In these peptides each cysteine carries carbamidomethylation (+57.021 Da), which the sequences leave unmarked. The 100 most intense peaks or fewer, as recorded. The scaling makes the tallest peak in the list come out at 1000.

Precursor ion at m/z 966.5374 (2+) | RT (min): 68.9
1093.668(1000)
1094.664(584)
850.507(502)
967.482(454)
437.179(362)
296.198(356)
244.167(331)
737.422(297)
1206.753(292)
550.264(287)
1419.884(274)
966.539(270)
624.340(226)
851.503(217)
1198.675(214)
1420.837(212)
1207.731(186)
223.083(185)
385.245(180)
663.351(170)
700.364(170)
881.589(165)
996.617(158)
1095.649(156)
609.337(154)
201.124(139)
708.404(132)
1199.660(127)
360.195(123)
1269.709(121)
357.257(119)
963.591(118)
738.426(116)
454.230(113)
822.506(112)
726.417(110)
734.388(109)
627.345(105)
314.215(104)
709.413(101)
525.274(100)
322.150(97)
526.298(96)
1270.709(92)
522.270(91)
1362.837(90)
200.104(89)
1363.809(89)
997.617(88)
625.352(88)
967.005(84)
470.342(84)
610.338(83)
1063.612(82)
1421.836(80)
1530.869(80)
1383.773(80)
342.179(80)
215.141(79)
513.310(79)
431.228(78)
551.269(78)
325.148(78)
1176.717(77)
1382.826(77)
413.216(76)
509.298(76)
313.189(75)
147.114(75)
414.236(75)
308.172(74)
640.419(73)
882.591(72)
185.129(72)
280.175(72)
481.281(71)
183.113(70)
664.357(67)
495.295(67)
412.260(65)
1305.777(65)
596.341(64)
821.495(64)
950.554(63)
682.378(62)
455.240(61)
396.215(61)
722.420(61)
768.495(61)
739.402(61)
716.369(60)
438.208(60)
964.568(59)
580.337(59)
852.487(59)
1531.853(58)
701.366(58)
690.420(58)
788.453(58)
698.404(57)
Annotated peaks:
147.114  y1 +K
1198.675  y11
1269.709  y12 +A
223.083  b2 +[Formyl]-GH
322.150  b3 +V
437.179  b4 +D
550.264  b5 +I
663.351  b6 +L
734.388  b7 +A
513.310  y5-H2O
716.369  b7-H2O
522.270  a5
551.269  b5 iso1
664.357  b6 iso1
1270.709  y12 iso1
First choice: [Formyl]-GHVDILAPTVQELAALEK (prob. 40%); alternatively another sequence or form (prob. 60%)
Neutral mass: 1931.060 Da

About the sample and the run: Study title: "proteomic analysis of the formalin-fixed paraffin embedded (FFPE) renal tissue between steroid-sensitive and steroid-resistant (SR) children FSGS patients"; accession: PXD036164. The sample under study is from Homo sapiens. Sample details: material: kidney biopsy, formalin-fixed paraffin-embedded; clinical group: focal segmental glomerulosclerosis (children). Protease for the digest: trypsin. Acquisition details: instrument Q Exactive HF, fragmentation HCD.